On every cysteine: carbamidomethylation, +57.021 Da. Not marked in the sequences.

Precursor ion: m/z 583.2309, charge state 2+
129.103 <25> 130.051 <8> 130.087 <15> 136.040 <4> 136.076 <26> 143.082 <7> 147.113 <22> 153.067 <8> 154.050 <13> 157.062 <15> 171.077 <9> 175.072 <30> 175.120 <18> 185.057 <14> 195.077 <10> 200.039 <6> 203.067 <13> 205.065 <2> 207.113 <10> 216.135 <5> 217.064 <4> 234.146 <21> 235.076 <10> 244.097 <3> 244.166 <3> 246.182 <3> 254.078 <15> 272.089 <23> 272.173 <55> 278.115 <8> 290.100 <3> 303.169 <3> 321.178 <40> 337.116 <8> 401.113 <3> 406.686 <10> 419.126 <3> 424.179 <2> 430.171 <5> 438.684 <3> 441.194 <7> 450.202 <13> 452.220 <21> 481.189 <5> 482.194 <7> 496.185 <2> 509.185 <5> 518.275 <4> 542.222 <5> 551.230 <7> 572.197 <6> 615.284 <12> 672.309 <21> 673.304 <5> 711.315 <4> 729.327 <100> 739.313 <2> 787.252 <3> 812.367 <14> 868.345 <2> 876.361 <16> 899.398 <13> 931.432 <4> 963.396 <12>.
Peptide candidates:
- DSSM(+15.99)GGYMSSK, 99%
PTMs: oxidation on M4 | Theoretical neutral mass: 1164.4427 Da | Explained intensity: 65% | Backbone bonds with an ion: 9 of 10 | Stretches of unproven order: D1-S2
Peaks accounted for:
129.103 <25>[y1-H2O] 130.051 <8>[n/a] 130.087 <15>[y1-NH3] 136.040 <4>[n/a] 136.076 <26>[imm. Y] 143.082 <7>[n/a] 147.113 <22>[y1] 153.067 <8>[n/a] 154.050 <13>[n/a] 157.062 <15>[n/a] 171.077 <9>[n/a] 175.072 <30>[a2] 175.120 <18>[n/a] 185.057 <14>[b2-H2O] 195.077 <10>[n/a] 200.039 <6>[n/a] 203.067 <13>[b2] 205.065 <2>[internal-M(+15.99)G] 207.113 <10>[n/a] 216.135 <5>[y2-H2O] 217.064 <4>[internal-SM(+15.99)-H2O] 234.146 <21>[y2] 235.076 <10>[internal-SM(+15.99)] 244.097 <3>[n/a] 244.166 <3>[n/a] 246.182 <3>[n/a] 254.078 <15>[n/a] 272.089 <23>[b3-H2O] 272.173 <55>[n/a] 278.115 <8>[internal-GGY] 290.100 <3>[b3] 303.169 <3>[y3-H2O] 321.178 <40>[y3] 337.116 <8>[n/a] 401.113 <3>[n/a] 406.686 <10>[y8-CH4SO 2+] 419.126 <3>[b4-H2O] 424.179 <2>[n/a] 430.171 <5>[y8-NH3 2+] 438.684 <3>[y8 2+] 441.194 <7>[n/a] 450.202 <13>[n/a] 452.220 <21>[y4] 481.189 <5>[n/a] 482.194 <7>[n/a] 496.185 <2>[n/a] 509.185 <5>[n/a] 518.275 <4>[n/a] 542.222 <5>[n/a] 551.230 <7>[p-CH4SO 2+] 572.197 <6>[n/a] 615.284 <12>[y5] 672.309 <21>[y6] 673.304 <5>[n/a] 711.315 <4>[y7-H2O] 729.327 <100>[y7] 739.313 <2>[n/a] 787.252 <3>[n/a] 812.367 <14>[y8-CH4SO] 868.345 <2>[n/a] 876.361 <16>[y8] 899.398 <13>[y9-CH4SO] 931.432 <4>[n/a] 963.396 <12>[y9].

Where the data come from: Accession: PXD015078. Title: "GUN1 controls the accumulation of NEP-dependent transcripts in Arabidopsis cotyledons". The biological material was derived from Arabidopsis thaliana. Experimental condition: strain: Col-0; genotype: wild type; material: seedlings (cotyledons); treatment: none (no lincomycin); time: 6 days after sowing; extract: soluble protein fraction. The proteins had been digested by trypsin. Instrument for these spectra: Q Exactive.